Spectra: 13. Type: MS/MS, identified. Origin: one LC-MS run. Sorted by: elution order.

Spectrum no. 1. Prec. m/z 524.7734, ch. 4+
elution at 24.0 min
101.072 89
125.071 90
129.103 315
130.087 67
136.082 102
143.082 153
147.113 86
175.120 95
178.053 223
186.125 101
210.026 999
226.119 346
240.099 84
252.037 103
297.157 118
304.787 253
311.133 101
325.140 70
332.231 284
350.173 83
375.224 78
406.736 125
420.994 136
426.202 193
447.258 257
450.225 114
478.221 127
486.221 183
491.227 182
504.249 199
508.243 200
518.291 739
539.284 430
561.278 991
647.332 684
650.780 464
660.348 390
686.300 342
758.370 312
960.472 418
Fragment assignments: 147.11 is y1 | 332.23 is y3 | 447.26 is y4 | 518.29 is y5 | 647.33 is y6 | 960.47 is y9 | 143.08 is b2 | 129.10 is y1-H2O | 130.09 is y1-NH3 | 758.37 is y7-NH3 | 125.07 is b2-H2O | 297.16 is int. APQ | 426.20 is int. PQAE | 539.28 is int. PQAEL | 101.07 is imm Q
What it could be: {"AAPQAELKQQAGQQEADGKK": "90%"}
Modified residues: none; Precursor mass error: -0.6 ppm

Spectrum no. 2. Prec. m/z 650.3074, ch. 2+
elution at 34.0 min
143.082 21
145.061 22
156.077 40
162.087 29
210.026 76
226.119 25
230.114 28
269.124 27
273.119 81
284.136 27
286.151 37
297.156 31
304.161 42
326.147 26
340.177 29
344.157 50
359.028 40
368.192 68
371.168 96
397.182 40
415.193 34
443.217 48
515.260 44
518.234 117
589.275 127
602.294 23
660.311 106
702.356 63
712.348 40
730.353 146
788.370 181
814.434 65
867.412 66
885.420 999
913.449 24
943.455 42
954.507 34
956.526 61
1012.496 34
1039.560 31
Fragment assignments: 156.08 is y1 | 284.14 is y3 | 371.17 is y4 | 518.23 is y5 | 589.28 is y6 | 660.31 is y7 | 788.37 is y9 | 885.42 is y10 | 443.22 is y10 2+ | 143.08 is b2 | 230.11 is b3 | 415.19 is b5 | 867.41 is y10-H2O | 269.12 is b4-H2O | 397.18 is b5-H2O | 145.06 is int. SG | 226.12 is int. QP | 273.12 is int. SGQ | 297.16 is int. PGAA | 344.16 is int. ASGQ | 368.19 is int. PGAAA | 515.26 is int. PGAAAF
What it could be: {"AASGQPGAAAFSGAH": "99%"}
Modified residues: none; Precursor mass error: -0.1 ppm

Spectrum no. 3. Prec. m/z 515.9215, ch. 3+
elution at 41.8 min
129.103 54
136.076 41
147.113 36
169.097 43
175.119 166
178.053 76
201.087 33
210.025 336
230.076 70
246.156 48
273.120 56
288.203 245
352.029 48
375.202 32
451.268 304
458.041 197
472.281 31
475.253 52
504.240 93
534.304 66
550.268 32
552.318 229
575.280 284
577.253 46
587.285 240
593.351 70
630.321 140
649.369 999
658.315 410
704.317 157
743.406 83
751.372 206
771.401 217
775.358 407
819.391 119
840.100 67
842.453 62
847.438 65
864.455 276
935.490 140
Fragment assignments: 175.12 is y1 | 246.16 is y2 | 375.20 is y3 | 504.24 is y4 | 575.28 is y5 | 704.32 is y6 | 775.36 is y7 | 587.29 is b5 | 658.32 is b6 | 771.40 is b7 | 842.45 is b8 | 630.32 is a6 | 743.41 is a7
What it could be: {"ARTEEALAEAEEAR": "99%"}
Modified residues: none; Precursor mass error: -0.3 ppm

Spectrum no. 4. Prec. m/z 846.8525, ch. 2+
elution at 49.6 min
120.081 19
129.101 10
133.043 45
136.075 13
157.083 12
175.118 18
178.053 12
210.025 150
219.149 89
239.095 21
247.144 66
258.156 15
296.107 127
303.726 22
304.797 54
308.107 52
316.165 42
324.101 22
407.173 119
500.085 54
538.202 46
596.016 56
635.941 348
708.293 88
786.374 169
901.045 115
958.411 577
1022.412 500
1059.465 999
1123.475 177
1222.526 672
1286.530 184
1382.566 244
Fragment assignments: 175.12 is y1 | 708.29 is y5 | 1022.41 is y9 | 1123.48 is y10 | 1286.53 is y11 | 247.14 is b2 | 407.17 is b3 | 258.16 is y2-CH4SO | 786.37 is y7-CH4SO | 1059.47 is y10-CH4SO | 1222.53 is y11-CH4SO | 1382.57 is y12-CH4SO | 219.15 is a2 | 120.08 is imm F | 133.04 is imm C(cam) | 136.08 is imm Y
What it could be: {"VFC[+57.0215]YTGDAAQEEM[+15.9949]R": "90%"}
Modified residues: carbamidomethylation on C3 and oxidation on M13; Precursor mass error: -0.9 ppm

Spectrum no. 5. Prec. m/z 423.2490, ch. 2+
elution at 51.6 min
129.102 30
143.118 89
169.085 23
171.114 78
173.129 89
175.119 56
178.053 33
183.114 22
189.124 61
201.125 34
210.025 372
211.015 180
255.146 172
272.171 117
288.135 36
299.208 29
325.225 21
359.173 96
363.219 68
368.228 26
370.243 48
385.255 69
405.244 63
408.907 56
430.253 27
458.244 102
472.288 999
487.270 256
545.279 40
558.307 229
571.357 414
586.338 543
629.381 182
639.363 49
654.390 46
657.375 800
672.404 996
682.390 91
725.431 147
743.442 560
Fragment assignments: 189.12 is y2 | 299.21 is b3 | 487.27 is b5 | 586.34 is b6 | 657.38 is b7 | 171.11 is y2-H2O | 183.11 is b2-NH3 | 639.36 is b7-H2O | 629.38 is a7 | 288.14 is int. VGM | 359.17 is int. AVGM
What it could be: {"KAVGMVAIG": "99%"}
Modified residues: none; Precursor mass error: -0.7 ppm

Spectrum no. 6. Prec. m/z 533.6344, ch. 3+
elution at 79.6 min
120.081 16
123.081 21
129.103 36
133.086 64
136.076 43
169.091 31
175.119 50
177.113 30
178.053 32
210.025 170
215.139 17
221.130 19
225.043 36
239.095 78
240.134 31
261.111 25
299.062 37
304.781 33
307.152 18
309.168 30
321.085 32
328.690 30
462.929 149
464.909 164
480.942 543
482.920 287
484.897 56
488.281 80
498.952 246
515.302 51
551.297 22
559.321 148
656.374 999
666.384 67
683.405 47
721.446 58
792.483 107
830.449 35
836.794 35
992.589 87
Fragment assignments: 175.12 is y1 | 488.28 is y4 | 559.32 is y5 | 656.37 is y6 | 328.69 is y6 2+ | 683.41 is b6 | 830.45 is b7 | 666.38 is b6-NH3 | 240.13 is int. PAA
What it could be: {"VKVLENM[+15.9949]LPAALER": "90%"}
Modified residues: oxidation on M7; Precursor mass error: -3.0 ppm

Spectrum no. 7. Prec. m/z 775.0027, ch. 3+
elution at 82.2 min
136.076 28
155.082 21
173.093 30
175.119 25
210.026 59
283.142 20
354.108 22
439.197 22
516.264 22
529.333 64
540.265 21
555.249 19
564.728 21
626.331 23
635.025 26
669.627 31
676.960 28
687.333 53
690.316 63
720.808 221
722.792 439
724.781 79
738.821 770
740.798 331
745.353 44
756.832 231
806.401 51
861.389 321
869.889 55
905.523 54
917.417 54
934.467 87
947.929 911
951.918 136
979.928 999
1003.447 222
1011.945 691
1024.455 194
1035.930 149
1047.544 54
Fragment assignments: 175.12 is y1 | 540.27 is y4 | 687.33 is y5 | 861.39 is y7 | 1024.46 is y8 | 1011.95 is y16 2+ | 173.09 is b2 | 979.93 is y16-CH4SO 2+ | 155.08 is b2-H2O | 283.14 is b3-H2O | 722.79 is b12-H2O 2+ | 136.08 is imm Y
What it could be: {"ATQGYM[+15.9949]DRVNM[+15.9949]YSSFYMAR": "90%"}
Modified residues: oxidation on M6 and oxidation on M11; Precursor mass error: -0.2 ppm

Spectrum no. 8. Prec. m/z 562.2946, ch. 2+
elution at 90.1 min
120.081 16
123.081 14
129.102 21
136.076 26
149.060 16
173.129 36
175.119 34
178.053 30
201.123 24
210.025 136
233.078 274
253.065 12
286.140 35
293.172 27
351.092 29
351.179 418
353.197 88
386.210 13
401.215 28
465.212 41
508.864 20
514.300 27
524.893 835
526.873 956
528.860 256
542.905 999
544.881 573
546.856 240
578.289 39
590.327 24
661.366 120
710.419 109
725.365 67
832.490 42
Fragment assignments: 465.21 is y4 | 578.29 is y5 | 725.37 is y6 | 286.14 is b3 | 129.10 is y1-H2O | 401.22 is y4-CH4SO | 514.30 is y5-CH4SO | 661.37 is y6-CH4SO | 120.08 is imm F
What it could be: {"GDILFLNM[+15.9949]GK": "90%"}
Modified residues: oxidation on M8; Precursor mass error: +0.3 ppm

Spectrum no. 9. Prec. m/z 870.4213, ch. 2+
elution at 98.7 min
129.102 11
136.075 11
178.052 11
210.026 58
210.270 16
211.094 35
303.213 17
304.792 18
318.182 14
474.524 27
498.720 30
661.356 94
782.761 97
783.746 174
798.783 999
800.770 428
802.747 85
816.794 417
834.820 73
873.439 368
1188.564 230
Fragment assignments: 303.21 is y2 | 661.36 is y6 | 873.44 is y8 | 1188.56 is y10 | 318.18 is b3 | 129.10 is y1-H2O | 136.08 is imm Y
What it could be: {"FGLYAWEPDGSVDRK": "90%"}
Modified residues: none; Precursor mass error: -2.0 ppm

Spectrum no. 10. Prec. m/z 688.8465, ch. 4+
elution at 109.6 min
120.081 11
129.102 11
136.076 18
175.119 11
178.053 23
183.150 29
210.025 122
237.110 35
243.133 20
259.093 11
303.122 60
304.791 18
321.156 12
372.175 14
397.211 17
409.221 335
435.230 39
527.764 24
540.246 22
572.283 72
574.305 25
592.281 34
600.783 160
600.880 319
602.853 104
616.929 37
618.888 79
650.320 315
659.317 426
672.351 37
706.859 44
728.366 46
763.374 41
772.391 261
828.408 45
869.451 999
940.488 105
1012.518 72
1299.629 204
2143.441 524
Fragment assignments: 175.12 is y1 | 572.28 is y4 | 659.32 is y5 | 772.39 is y6 | 869.45 is y7 | 435.23 is y7 2+ | 940.49 is y8 | 728.37 is b6 | 600.78 is b10 2+ | 1299.63 is b11 | 650.32 is b11 2+ | 706.86 is b12 2+ | 321.16 is y2-NH3 | 592.28 is b10-NH3 2+ | 243.13 is int. IE | 259.09 is int. EE | 372.18 is int. IEE | 136.08 is imm Y
What it could be: {"KAHEYVEQSQVIEEAAAPLSAYYR": "90%"}
Modified residues: none; Precursor mass error: +2.4 ppm

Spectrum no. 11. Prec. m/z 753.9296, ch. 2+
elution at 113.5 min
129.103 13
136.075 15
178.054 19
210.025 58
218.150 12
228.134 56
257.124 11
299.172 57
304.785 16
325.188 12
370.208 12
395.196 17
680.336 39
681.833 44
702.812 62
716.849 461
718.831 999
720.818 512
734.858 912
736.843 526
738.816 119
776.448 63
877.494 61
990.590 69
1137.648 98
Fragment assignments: 218.15 is y2 | 776.45 is y8 | 877.49 is y9 | 990.59 is y10 | 1137.65 is y11 | 228.13 is b2 | 299.17 is b3 | 370.21 is b4 | 129.10 is y1-H2O
What it could be: {"LNAAFLTSASTIVAK": "90%"}
Modified residues: none; Precursor mass error: -0.5 ppm

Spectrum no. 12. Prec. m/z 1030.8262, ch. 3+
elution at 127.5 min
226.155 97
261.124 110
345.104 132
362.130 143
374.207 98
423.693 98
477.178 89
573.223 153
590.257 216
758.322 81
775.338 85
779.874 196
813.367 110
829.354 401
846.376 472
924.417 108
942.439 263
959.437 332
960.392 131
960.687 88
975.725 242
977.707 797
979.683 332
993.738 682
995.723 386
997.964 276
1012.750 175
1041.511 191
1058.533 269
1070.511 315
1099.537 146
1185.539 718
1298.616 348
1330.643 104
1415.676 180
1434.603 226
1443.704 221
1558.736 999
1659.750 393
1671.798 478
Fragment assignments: 362.13 is y3 | 1434.60 is y15 | 1659.75 is y17 | 477.18 is b4 | 590.26 is b5 | 775.34 is b7 | 846.38 is b8 | 1058.53 is b10 | 345.10 is y3-NH3 | 959.44 is y19-H2O 2+ | 758.32 is b7-NH3 | 829.35 is b8-NH3 | 942.44 is b9-NH3 | 1041.51 is b10-NH3 | 1070.51 is b21-NH3 2+ | 374.21 is int. PYL
What it could be: {"SM[+15.9949]QNLANALVPYLPKPSSGGDSSGIDINND": "90%"}
Modified residues: oxidation on M2; Precursor mass error: -1.4 ppm

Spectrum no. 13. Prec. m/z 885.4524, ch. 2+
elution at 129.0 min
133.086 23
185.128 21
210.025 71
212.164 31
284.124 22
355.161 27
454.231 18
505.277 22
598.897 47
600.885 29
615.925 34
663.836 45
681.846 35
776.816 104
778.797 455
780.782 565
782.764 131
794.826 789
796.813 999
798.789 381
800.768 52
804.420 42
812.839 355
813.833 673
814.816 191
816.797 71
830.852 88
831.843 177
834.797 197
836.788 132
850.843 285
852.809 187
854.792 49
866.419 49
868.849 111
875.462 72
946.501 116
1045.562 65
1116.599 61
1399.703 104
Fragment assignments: 505.28 is y4 | 804.42 is y7 | 875.46 is y8 | 946.50 is y9 | 1045.56 is y10 | 1116.60 is y11 | 1399.70 is y14 | 185.13 is b2
What it could be: {"ALADPDAAVAAALDAWTK": "90%"}
Modified residues: none; Precursor mass error: -5.3 ppm

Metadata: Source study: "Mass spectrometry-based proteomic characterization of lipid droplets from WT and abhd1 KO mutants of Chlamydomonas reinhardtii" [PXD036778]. The sample was prepared from Chlamydomonas reinhardtii. The sample: material: isolated lipid droplets; treatment: nitrogen starvation; genotype: abhd1-2 knockout. Digestion enzyme: trypsin. The measurements were made on Q Exactive HF.